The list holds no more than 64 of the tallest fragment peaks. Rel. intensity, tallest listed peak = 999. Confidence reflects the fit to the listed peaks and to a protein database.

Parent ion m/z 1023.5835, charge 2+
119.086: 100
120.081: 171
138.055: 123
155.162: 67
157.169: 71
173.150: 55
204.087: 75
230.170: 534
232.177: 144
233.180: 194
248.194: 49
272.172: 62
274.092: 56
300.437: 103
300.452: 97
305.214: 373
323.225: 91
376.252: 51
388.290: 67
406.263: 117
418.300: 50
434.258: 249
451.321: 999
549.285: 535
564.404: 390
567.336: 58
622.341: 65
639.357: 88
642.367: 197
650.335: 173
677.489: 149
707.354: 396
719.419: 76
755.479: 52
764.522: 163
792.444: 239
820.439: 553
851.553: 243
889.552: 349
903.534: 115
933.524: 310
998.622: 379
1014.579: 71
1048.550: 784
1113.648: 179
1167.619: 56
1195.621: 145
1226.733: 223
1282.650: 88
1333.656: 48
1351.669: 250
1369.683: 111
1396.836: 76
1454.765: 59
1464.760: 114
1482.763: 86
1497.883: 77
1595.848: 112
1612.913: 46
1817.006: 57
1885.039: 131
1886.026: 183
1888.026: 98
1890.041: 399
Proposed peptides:
1. [+304.2071]-EDTGILDFSSLLK[+304.2071] - 99%
Mods: a TMTpro tag on the N-terminus and a TMTpro tag on K13 | Chemical formula: C80[13C]14H154N16[15N]4O29 | Calculated mass: 2045.1542 Da | Mass error: -0.8 ppm | Share of listed intensity explained: 68% | Bond coverage: 12 of 12 | Protein's organism: Homo sapiens | Order not fixed by the main ion series: none
Peak assignments:
119.086: 100 = ?
120.081: 171 = imm F
138.055: 123 = ?
155.162: 67 = ?
157.169: 71 = ?
173.150: 55 = ?
204.087: 75 = ?
230.170: 534 = ?
232.177: 144 = ?
233.180: 194 = ?
248.194: 49 = ?
272.172: 62 = ?
274.092: 56 = ?
300.437: 103 = ?
300.452: 97 = ?
305.214: 373 = tag ion
323.225: 91 = ?
376.252: 51 = ?
388.290: 67 = ?
406.263: 117 = a1
418.300: 50 = ?
434.258: 249 = b1
451.321: 999 = y1
549.285: 535 = b2
564.404: 390 = y2
567.336: 58 = ?
622.341: 65 = a3
639.357: 88 = ?
642.367: 197 = ?
650.335: 173 = b3
677.489: 149 = y3
707.354: 396 = b4
719.419: 76 = ?
755.479: 52 = ?
764.522: 163 = y4
792.444: 239 = a5
820.439: 553 = b5
851.553: 243 = y5
889.552: 349 = ?
903.534: 115 = ?
933.524: 310 = b6
998.622: 379 = y6
1014.579: 71 = prec-H2O++
1048.550: 784 = b7
1113.648: 179 = y7
1167.619: 56 = a8
1195.621: 145 = b8
1226.733: 223 = y8
1282.650: 88 = b9
1333.656: 48 = ?
1351.669: 250 = b10-H2O
1369.683: 111 = b10
1396.836: 76 = y10
1454.765: 59 = a11
1464.760: 114 = b11-H2O
1482.763: 86 = b11
1497.883: 77 = y11
1595.848: 112 = b12
1612.913: 46 = y12
1817.006: 57 = ?
1885.039: 131 = ?
1886.026: 183 = ?
1888.026: 98 = ?
1890.041: 399 = ?

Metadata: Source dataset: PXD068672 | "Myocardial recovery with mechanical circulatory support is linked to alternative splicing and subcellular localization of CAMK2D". Sample organism: Homo sapiens. Protease for the digest: trypsin. The mass spectrometer was Q Exactive HF-X. Fragment m/z values are singly charged equivalents where a charge could be assigned, and as recorded otherwise.